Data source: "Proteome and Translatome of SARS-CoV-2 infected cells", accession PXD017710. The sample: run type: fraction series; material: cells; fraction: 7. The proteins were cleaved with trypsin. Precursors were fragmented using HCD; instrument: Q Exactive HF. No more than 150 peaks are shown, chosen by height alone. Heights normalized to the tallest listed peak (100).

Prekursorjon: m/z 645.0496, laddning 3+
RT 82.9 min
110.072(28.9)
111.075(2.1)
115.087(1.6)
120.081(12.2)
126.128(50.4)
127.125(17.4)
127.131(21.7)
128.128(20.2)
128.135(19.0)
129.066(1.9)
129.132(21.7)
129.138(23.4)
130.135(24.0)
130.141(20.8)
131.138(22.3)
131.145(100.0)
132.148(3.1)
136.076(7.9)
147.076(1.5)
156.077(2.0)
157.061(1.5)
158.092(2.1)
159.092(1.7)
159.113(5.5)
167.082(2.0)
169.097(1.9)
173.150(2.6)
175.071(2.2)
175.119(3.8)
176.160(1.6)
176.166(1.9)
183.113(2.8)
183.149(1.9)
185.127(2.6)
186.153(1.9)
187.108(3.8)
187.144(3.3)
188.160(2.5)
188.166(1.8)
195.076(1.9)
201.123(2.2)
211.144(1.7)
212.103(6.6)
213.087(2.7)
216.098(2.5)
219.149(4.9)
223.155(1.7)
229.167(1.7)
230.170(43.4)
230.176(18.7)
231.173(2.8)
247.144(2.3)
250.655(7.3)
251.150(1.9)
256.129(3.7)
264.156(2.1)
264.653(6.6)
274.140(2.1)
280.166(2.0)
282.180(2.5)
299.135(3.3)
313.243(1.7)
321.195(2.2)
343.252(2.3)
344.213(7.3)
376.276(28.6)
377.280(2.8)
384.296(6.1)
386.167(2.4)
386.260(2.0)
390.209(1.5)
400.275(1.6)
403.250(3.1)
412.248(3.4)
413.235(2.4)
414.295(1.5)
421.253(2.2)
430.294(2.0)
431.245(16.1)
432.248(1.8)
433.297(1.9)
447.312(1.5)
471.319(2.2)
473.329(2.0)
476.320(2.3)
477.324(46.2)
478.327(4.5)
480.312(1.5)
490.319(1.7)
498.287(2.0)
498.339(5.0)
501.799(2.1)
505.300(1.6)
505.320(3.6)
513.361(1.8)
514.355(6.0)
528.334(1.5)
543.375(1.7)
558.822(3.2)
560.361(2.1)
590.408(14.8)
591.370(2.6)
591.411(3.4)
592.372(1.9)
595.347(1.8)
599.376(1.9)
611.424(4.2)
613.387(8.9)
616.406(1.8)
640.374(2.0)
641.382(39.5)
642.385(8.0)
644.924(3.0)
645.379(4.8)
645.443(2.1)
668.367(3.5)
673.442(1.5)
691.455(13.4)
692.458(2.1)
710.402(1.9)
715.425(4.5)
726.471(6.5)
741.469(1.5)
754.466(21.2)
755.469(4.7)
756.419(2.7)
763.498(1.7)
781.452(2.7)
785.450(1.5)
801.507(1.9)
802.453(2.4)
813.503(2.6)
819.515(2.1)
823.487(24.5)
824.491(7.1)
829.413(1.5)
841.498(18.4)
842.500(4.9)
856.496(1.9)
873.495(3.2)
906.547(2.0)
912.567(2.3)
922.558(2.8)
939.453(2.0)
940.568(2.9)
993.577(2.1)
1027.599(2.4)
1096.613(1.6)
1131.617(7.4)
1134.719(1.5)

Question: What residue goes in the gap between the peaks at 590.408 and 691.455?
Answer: The distance between the peaks is 101.047, which fits the residue mass of threonine (T), 101.048.

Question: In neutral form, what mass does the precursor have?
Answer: The m/z less the proton mass (1.00728), all multiplied by 3, is 1932.127 Da.

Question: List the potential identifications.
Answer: (+229.16)-NSPLLSVSSQTITK(+229.16)
P(correct): 0.99
Runners-up: n/a

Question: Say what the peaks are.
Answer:
reporter 126.13
reporter 127.13
reporter 127.13
reporter 128.13
reporter 128.14
reporter 129.13
reporter 129.14
reporter 130.14
reporter 130.14
reporter 131.14
reporter 131.15
reporter M+1 132.15
int. SS-CO 147.08
int. SS-H2O 157.06
int. SV-CO 159.11
int. SV-H2O 169.10
int. SS 175.07
int. LS-H2O 183.11
int. PL-CO 183.15
int. SV 187.11
int. LS 201.12
int. PL 211.14
int. SQ 216.10
whole tag 230.17
whole tag M+1 231.17
int. SVS-H2O 256.13
int. SVS 274.14
b1+ 344.21
y1+ 376.28
y1+ M+1 377.28
a2+ 403.25
b2-H2O+ 413.24
b2+ 431.25
b2+ M+1 432.25
y2+ 477.32
y2+ M+1 478.33
y3+ 590.41
y3+ M+1 591.41
a4+ 613.39
b4+ 641.38
b4+ M+1 642.39
y4-H2O+ 673.44
y4+ 691.46
y4+ M+1 692.46
a5+ 726.47
b5+ 754.47
b5+ M+1 755.47
y5-H2O+ 801.51
a6+ 813.50
y5+ 819.52
b6-H2O+ 823.49
b6-H2O+ M+1 824.49
b6+ 841.50
b6+ M+1 842.50
y6+ 906.55
a7+ 912.57
b7-H2O+ 922.56
b7+ 940.57
y7+ 993.58
b8+ 1027.60
b9-H2O+ 1096.61

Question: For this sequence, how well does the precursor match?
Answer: Theoretical m/z = 645.0505, thus error = -1.4 ppm.

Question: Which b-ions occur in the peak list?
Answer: b1, b2, b4, b5, b6, b7 and b8.

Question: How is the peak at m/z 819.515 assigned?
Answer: The annotation at m/z 819.515 is y5+, which stands for the last 5 residues (QTITK), charge 1+.